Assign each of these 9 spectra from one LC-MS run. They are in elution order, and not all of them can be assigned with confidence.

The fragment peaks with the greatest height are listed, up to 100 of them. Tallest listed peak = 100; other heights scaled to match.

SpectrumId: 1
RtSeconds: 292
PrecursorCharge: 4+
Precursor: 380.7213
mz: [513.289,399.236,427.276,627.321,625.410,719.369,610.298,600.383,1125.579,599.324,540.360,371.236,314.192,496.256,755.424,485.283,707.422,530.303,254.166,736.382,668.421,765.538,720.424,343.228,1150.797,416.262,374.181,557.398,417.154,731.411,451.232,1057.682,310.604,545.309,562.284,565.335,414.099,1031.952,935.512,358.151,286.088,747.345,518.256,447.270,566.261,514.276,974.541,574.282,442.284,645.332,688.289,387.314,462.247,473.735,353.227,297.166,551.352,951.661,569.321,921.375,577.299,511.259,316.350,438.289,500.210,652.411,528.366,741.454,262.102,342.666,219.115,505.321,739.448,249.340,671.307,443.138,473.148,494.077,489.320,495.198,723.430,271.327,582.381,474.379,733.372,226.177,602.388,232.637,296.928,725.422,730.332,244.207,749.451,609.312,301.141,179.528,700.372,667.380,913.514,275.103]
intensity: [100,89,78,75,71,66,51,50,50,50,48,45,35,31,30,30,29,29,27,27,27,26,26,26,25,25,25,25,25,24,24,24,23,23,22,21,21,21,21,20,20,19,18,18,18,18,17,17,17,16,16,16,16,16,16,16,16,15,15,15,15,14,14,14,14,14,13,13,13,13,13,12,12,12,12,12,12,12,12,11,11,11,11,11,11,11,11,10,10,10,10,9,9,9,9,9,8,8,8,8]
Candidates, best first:
1. RLENNHAQLLRR, probable
Monoisotopic mass: 1518.8491 Da
Peaks accounted for:
557.40	y4
343.23	y5^2
447.27	y7^2
399.24	b3
627.32	b5
314.19	y2-17
427.28	y3-17
540.36	y4-17
668.42	y5-17
739.45	y6-17
496.26	b4-17
609.31	b5-18
610.30	b5-17
747.35	b6-17
374.18	b6-17^2
473.74	b8-17^2
371.24	a3
599.32	a5
495.20	int ENNH

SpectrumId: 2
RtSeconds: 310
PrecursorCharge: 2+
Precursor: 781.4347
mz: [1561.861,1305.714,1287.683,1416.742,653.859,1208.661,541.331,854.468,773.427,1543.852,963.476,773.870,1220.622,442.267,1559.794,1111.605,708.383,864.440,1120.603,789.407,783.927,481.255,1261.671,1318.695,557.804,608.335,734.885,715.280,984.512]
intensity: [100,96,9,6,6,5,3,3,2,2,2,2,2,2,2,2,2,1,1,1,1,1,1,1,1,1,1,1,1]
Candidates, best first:
1. AGKPPGAEPPSAAAKGR, likely
Peaks accounted for:
854.47	y9
1111.61	y12
1208.66	y13
1305.71	y14
1287.68	y14-18
1416.74	y15-17
708.38	y15-18^2

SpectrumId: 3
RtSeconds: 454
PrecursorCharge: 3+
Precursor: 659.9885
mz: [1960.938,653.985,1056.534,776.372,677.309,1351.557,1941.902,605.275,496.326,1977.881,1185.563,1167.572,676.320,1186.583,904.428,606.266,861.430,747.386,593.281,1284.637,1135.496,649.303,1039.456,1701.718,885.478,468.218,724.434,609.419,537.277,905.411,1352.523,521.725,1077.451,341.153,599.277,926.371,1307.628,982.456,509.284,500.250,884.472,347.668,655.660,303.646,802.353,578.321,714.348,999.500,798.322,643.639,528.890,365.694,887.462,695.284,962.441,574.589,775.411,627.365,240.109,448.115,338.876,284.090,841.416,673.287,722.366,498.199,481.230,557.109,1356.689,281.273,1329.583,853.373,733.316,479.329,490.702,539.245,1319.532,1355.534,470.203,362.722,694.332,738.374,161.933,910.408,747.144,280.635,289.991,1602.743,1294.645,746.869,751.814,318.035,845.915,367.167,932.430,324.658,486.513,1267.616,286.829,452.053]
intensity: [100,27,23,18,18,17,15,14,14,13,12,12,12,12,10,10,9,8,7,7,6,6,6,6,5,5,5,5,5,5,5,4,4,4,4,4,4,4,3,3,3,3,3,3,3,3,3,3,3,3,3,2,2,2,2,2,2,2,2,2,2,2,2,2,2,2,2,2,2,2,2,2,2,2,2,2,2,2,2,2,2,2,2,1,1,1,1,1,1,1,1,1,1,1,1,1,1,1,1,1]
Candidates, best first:
1. QQTQHAVEGDC(+57.02)DIHVLK, confident
Monoisotopic mass: 1976.9374 Da
Peaks accounted for:
496.33	y4
609.42	y5
724.43	y6
362.72	y6^2
884.47	y7
999.50	y8
500.25	y8^2
1056.53	y9
1185.56	y10
593.28	y10^2
1284.64	y11
746.87	y13^2
861.43	y15^2
694.33	b6
347.67	b6^2
982.46	y8-17
1167.57	y10-18
1267.62	y11-17
341.15	b3-17
468.22	b4-18
605.28	b5-18
606.27	b5-17
676.32	b6-18
677.31	b6-17
776.37	b7-17
904.43	b8-18
905.41	b8-17
962.44	b9-17
481.23	b9-18^2
1077.45	b10-17
539.25	b10-17^2
1351.56	b12-18
1352.52	b12-17
733.32	b13-17^2
1701.72	b15-17
653.99	prec-18^3
448.12	int GDC(+57.02)D

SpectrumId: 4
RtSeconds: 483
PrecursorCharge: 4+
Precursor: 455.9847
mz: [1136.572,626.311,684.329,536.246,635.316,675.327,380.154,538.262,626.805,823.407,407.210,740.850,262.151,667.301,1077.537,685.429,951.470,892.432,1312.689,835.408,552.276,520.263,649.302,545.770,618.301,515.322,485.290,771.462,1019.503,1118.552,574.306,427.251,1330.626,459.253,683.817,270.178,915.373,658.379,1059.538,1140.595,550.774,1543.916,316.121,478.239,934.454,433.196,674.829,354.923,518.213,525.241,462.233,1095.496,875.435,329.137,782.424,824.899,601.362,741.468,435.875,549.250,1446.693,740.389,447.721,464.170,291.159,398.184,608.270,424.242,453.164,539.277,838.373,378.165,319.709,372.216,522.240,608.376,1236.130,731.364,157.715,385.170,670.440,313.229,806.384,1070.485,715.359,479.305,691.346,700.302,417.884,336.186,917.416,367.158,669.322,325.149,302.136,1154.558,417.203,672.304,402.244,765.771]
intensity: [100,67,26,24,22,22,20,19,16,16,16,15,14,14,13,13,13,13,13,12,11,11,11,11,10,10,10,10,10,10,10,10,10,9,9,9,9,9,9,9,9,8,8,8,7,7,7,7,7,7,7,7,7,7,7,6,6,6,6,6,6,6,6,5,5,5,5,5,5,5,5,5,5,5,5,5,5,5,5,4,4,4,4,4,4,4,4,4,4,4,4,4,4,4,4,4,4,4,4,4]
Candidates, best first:
1. ATEAGGGNPSGIYSAIISR, possible
2. LVEIDNGKQREFESR via the M+1 peak, unlikely
Peaks accounted for under the best match:
262.15	y2
875.44	y18^2
302.14	b3
1446.69	b16

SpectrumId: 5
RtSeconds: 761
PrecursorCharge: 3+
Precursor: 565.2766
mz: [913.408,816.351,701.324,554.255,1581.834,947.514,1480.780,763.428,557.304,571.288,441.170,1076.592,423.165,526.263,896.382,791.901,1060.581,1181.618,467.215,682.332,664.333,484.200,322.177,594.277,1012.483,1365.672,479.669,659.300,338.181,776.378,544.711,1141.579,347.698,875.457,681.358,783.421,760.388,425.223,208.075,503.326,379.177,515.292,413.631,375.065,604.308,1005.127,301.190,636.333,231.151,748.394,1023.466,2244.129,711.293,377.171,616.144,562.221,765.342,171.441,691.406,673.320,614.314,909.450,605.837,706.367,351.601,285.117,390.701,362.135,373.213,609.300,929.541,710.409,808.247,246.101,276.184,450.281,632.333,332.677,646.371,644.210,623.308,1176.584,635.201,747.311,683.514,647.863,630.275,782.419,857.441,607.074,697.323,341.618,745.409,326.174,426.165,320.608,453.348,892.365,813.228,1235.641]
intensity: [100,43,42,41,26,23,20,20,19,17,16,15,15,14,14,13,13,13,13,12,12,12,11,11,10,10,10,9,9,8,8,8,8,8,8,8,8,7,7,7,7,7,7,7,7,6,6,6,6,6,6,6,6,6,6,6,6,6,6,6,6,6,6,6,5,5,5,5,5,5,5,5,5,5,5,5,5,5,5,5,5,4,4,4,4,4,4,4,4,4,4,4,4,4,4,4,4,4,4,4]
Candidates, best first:
1. (-17.03)-QLAAWC(+57.02)SLVLSFC(+57.02)R, likely
Peaks accounted for:
682.33	y5
571.29	y9^2
791.90	y13^2
913.41	b8
1012.48	b9
664.33	y5-18
896.38	b8-17

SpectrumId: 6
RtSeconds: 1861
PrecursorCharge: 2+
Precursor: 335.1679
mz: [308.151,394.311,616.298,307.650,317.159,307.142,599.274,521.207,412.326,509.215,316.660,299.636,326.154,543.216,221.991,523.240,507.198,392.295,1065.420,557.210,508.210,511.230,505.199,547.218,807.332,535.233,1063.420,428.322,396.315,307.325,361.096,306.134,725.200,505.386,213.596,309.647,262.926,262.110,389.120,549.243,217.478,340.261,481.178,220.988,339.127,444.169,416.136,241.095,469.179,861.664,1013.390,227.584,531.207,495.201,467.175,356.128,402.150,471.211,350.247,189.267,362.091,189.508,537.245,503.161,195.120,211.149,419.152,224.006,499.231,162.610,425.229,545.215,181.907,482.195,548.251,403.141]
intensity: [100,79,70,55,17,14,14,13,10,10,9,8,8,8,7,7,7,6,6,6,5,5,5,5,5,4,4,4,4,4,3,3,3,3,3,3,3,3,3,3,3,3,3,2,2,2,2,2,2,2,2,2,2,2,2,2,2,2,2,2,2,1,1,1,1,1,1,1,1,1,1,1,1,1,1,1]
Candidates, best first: unknown

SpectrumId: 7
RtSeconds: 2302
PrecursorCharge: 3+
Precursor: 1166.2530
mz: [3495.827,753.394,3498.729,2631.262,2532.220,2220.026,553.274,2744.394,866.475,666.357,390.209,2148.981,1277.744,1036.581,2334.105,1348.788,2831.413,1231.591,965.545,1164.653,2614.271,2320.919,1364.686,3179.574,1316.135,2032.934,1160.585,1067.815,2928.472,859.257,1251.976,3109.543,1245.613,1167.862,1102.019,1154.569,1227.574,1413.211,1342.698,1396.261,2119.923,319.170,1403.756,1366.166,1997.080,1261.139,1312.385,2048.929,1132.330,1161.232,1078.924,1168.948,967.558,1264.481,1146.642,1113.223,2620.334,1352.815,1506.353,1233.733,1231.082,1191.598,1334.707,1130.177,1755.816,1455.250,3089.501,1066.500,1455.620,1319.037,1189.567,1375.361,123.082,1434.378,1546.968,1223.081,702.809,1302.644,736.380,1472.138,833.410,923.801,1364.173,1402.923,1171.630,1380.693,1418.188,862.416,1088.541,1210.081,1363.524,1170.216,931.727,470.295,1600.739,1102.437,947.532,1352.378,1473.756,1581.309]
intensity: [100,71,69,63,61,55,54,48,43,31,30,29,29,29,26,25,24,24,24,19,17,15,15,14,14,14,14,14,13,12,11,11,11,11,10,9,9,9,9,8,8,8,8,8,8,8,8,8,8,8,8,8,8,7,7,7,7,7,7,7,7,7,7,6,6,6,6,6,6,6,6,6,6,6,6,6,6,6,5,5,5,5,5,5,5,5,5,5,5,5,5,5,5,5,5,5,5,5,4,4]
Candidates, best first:
1. EKMTQIMFEAFNTPAM(+15.99)YVAIQAVLSLYASGR, possible
2. EKMTQIM(+15.99)FEAFNTPAMYVAIQAVLSLYASGR, unlikely
3. EKM(+15.99)TQIMFEAFNTPAMYVAIQAVLSLYASGR, unlikely
Peaks accounted for under the best match:
319.17	y3
390.21	y4
553.27	y5
666.36	y6
753.39	y7
866.48	y8
965.55	y9
1036.58	y10
1164.65	y11
1277.74	y12
862.42	b7
2148.98	b18
2220.03	b19
1231.08	b21^2
2532.22	b22
2631.26	b23
1316.14	b23^2
2744.39	b24
2831.41	b25
947.53	y9-18
1146.64	y11-18
1066.50	b18-17^2
1102.02	b19-17^2
2614.27	b23-17
1364.17	b24-17^2
3089.50	b27-18
1160.59	prec-17^3
1364.69	b24-17^2 M+1

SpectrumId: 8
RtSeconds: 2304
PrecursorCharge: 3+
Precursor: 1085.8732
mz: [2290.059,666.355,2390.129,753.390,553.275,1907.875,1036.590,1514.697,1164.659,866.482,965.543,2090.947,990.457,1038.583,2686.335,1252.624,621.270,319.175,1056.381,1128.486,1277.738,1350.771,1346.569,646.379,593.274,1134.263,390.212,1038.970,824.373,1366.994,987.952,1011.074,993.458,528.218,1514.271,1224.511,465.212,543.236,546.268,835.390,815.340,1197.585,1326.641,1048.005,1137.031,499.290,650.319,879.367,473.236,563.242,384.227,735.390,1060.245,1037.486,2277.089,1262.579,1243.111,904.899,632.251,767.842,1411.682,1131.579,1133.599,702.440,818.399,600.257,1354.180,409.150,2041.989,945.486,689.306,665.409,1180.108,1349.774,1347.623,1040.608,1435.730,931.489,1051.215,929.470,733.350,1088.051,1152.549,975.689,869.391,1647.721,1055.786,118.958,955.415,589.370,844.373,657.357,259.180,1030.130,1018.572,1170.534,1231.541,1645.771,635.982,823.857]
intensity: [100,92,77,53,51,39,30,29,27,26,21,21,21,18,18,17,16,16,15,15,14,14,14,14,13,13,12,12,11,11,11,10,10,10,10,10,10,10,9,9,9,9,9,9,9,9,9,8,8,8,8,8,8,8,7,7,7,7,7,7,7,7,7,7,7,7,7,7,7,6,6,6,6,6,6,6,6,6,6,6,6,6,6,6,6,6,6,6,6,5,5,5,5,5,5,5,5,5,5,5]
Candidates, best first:
1. MTQIM(+15.99)FEAFNTPAM(+15.99)YVAIQAVLSLYASGR, likely
2. M(+15.99)TQIMFEAFNTPAM(+15.99)YVAIQAVLSLYASGR, unlikely
3. M(+15.99)TQIM(+15.99)FEAFNTPAMYVAIQAVLSLYASGR, unlikely
Peaks accounted for under the best match:
319.18	y3
390.21	y4
553.28	y5
666.36	y6
753.39	y7
866.48	y8
965.54	y9
1036.59	y10
1164.66	y11
1277.74	y12
1180.11	y22^2
621.27	b5
1907.88	b16
2390.13	b21
735.39	y7-18
1018.57	y10-18
879.37	b7-18
2686.34	b24-17
384.23	int AIQA

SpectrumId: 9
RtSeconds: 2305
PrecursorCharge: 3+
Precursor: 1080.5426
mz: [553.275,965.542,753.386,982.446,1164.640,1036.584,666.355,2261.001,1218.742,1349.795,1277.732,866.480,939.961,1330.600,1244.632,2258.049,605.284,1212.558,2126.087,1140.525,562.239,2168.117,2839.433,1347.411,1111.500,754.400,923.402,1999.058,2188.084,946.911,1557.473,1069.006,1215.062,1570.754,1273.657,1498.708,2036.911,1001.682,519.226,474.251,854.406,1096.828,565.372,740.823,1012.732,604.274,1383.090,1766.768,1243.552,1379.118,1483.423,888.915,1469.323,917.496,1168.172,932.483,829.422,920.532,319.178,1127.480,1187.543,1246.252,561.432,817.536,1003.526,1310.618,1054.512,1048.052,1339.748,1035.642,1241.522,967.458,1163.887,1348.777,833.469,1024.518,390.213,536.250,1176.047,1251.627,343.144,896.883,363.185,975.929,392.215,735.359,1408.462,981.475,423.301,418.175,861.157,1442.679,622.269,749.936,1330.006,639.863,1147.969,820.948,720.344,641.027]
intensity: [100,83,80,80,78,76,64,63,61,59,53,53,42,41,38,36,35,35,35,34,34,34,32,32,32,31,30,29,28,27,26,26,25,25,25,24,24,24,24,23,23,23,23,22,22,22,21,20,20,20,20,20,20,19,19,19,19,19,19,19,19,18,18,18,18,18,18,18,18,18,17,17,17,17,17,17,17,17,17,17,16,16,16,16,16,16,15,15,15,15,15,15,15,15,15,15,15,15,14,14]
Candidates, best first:
1. MTQIMFEAFNTPAM(+15.99)YVAIQAVLSLYASGR, likely
2. MTQIM(+15.99)FEAFNTPAMYVAIQAVLSLYASGR, unlikely
Peaks accounted for under the best match:
319.18	y3
390.21	y4
553.28	y5
666.36	y6
753.39	y7
866.48	y8
965.54	y9
1036.58	y10
1164.64	y11
1277.73	y12
1348.78	y13
1244.63	y23^2
605.28	b5
536.25	y5-17
343.14	b3-18
2258.05	b20-17

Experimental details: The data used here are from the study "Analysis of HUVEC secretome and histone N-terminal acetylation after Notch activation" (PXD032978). Species sampled: Homo sapiens. Recorded for this sample: strain: HUVEC; method: timsTOF Pro DDA-PASEF positive mode, C18 nanoLC. The digest was prepared with trypsin.